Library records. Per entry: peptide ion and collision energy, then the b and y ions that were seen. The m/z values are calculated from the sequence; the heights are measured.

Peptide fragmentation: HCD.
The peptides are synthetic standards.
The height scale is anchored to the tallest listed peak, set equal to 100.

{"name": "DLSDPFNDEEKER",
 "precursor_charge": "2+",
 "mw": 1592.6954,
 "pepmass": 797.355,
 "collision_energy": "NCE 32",
 "mz": [175.119, 229.118, 304.162, 316.150, 431.177, 432.257, 460.209, 528.230, 533.744, 561.299, 582.270, 639.784, 675.298, 683.299, 690.342, 739.842, 789.341, 805.369, 919.412, 1066.480, 1163.533, 1278.560, 1365.592],
 "intensity": [7, 31, 5, 6, 5, 7, 3, 2, 7, 6, 100, 9, 2, 11, 14, 5, 3, 13, 27, 17, 66, 7, 11],
 "ann": ["y1", "b2", "y2", "b3", "b4", "y3", "y7 2+", "b5", "y8 2+", "y4", "y9 2+", "y10 2+", "b6", "y11 2+", "y5", "y12 2+", "b7", "y6", "y7", "y8", "y9", "y10", "y11"]}

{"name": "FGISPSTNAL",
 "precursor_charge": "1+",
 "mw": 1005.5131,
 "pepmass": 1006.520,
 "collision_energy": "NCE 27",
 "mz": [203.139, 317.182, 318.181, 405.213, 418.230, 502.266, 589.298, 602.314, 689.346, 690.346, 802.430, 804.389, 859.452, 875.426],
 "intensity": [1, 1, 2, 4, 2, 2, 6, 100, 33, 8, 3, 8, 1, 24],
 "ann": ["y2", "y3", "b3", "b4", "y4", "b5", "b6", "y6", "y7", "b7", "y8", "b8", "y9", "b9"]}

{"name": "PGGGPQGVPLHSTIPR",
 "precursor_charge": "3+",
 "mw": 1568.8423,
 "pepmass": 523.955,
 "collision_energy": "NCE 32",
 "mz": [155.081, 175.119, 212.103, 269.124, 272.172, 355.701, 366.177, 385.256, 412.243, 460.769, 486.303, 494.236, 499.264, 510.303, 538.814, 542.780, 551.257, 573.336, 593.304, 602.844, 649.846, 650.326, 651.370, 679.881, 708.391, 710.394, 736.902, 747.378, 823.478, 860.462, 920.531, 1019.600, 1076.621],
 "intensity": [27, 7, 17, 27, 18, 66, 5, 4, 6, 91, 21, 12, 13, 4, 14, 7, 41, 83, 3, 3, 2, 48, 26, 9, 20, 40, 47, 3, 9, 24, 100, 4, 8],
 "ann": ["b2", "y1", "b3", "b4", "y2", "y6 2+", "b5", "y3", "y7 2+", "y8 2+", "y4", "b6", "b11 2+", "y9 2+", "y10 2+", "b12 2+", "b7", "y5", "b13 2+", "y11 2+", "b14 2+", "b8", "y12 2+", "y13 2+", "y14 2+", "y6", "y15 2+", "b9", "y7", "b10", "y8", "y9", "y10"]}

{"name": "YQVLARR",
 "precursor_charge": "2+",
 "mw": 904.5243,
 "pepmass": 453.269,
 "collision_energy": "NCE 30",
 "mz": [175.119, 258.174, 292.129, 307.708, 331.220, 371.738, 391.198, 402.257, 504.282, 515.341, 614.410, 731.420, 742.468],
 "intensity": [77, 4, 100, 15, 4, 41, 21, 17, 1, 32, 53, 25, 4],
 "ann": ["y1", "y4 2+", "b2", "y5 2+", "y2", "y6 2+", "b3", "y3", "b4", "y4", "y5", "b6", "y6"]}

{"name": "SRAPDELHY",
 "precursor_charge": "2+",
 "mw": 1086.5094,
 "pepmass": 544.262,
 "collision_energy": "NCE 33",
 "mz": [182.081, 244.140, 315.178, 319.140, 328.654, 387.177, 412.230, 432.224, 453.725, 527.257, 561.267, 656.300, 676.294, 769.384, 773.346, 844.384, 906.443],
 "intensity": [3, 4, 3, 42, 2, 1, 1, 5, 22, 26, 3, 84, 1, 100, 3, 3, 2],
 "ann": ["y1", "b2", "b3", "y2", "b6 2+", "y6 2+", "b4", "y3", "b8 2+", "b5", "y4", "b6", "y5", "b7", "y6", "y7", "b8"]}

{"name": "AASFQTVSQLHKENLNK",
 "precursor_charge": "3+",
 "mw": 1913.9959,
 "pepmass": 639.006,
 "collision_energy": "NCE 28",
 "mz": [143.081, 147.113, 230.114, 261.156, 377.182, 441.743, 488.283, 505.241, 605.831, 617.325, 655.365, 705.889, 714.367, 745.420, 769.918, 843.452, 882.479, 886.968, 922.487, 995.563, 1210.654],
 "intensity": [26, 2, 19, 6, 2, 2, 2, 2, 23, 9, 28, 100, 1, 6, 83, 33, 7, 86, 8, 2, 6],
 "ann": ["b2", "y1", "b3", "y2", "b4", "y7 2+", "y4", "b5", "y10 2+", "y5", "y11 2+", "y12 2+", "b13 2+", "y6", "y13 2+", "y14 2+", "y7", "y15 2+", "y16 2+", "y8", "y10"]}

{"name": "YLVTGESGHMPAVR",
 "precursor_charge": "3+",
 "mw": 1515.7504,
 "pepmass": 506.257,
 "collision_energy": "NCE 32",
 "mz": [175.119, 274.187, 277.155, 345.224, 355.692, 384.203, 427.719, 442.277, 492.240, 520.751, 571.275, 573.318, 620.809, 677.351, 710.377, 767.398, 854.430, 983.473, 1040.494, 1141.542],
 "intensity": [15, 2, 46, 3, 8, 8, 23, 71, 6, 54, 100, 38, 66, 6, 15, 16, 30, 4, 24, 11],
 "ann": ["y1", "y2", "b2", "y3", "y6 2+", "y7 2+", "y8 2+", "y4", "y9 2+", "y10 2+", "y11 2+", "y5", "y12 2+", "y13 2+", "y6", "y7", "y8", "y9", "y10", "y11"]}